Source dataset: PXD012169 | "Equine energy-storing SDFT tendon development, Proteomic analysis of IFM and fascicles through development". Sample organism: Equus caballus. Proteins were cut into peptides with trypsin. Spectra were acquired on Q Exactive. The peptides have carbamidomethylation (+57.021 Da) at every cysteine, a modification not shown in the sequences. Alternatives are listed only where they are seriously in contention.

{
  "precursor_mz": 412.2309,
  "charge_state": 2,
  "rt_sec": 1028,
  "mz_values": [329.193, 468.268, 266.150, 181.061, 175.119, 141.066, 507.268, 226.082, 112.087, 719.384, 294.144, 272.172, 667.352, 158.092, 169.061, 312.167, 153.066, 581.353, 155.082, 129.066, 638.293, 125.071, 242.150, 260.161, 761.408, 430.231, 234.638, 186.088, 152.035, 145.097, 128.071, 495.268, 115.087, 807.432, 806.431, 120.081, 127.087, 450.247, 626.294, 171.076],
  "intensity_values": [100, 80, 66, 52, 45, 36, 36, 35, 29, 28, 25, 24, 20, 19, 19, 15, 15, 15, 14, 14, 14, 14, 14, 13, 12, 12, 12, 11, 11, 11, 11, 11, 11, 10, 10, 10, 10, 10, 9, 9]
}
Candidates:
1) RPSGPGPR | 0.65
2) GRPPSGPR | 0.10
The fragments do not clearly separate these candidates.
Marked peaks, taking the likeliest candidate: 112.087: Imm-R-NH3; 158.092: y1-NH3; 175.119: y1; 272.172: y2; 312.167: y3-NH3; 329.193: y3; 495.268: b5; 667.352: y7